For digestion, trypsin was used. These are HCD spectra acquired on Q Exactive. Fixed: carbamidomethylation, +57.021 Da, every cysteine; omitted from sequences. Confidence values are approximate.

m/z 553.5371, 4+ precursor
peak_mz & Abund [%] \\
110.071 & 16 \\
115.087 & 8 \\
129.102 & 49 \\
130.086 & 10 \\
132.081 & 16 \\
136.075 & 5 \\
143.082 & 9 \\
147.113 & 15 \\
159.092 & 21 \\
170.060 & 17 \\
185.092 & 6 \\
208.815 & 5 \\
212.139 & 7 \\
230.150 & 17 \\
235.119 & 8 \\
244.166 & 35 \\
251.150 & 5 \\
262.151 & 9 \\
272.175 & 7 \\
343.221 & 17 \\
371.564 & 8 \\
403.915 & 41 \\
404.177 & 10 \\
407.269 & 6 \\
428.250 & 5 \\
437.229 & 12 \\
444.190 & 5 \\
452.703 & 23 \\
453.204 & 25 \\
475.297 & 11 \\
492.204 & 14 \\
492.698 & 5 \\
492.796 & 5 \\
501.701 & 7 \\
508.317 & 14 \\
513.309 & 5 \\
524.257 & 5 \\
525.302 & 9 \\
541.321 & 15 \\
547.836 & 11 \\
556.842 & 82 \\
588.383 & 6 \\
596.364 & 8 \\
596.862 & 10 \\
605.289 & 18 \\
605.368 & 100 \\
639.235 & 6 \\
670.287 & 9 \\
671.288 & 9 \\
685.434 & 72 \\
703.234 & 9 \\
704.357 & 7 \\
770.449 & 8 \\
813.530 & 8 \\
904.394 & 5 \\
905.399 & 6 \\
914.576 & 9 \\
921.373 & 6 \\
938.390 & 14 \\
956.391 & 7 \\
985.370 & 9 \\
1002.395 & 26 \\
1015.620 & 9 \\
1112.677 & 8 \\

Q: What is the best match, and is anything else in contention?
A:
* WLHSM[+15.9949]TDDPPTTKPLTARK (confidence 99%)

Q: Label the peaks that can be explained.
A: 110.071 immonium H | 129.102 y1-H2O+ | 130.086 y1-NH3+ | 147.113 y1+ | 159.092 immonium W | 212.139 int(TK-H2O) | 230.150 int(TK) | 251.150 int(LH) | 272.175 a2+ | 343.221 y6++ | 371.564 y10+++ | 403.915 y11+++ | 407.269 y7++ | 428.250 int(PTTK) | 437.229 b3+ | 444.190 b7++ | 475.297 y4+ | 492.698 b8-H2O++ | 501.701 b8++ | 508.317 y9++ | 524.257 b4+ | 525.302 int(PPTTK) | 547.836 y10-H2O++ | 556.842 y10++ | 588.383 y5+ | 596.364 y11-H2O++ | 596.862 y11-H2O++ iso1 | 605.368 y11++ | 685.434 y6+ | 813.530 y7+ | 914.576 y8+ | 1002.395 b8+ | 1015.620 y9+ | 1112.677 y10+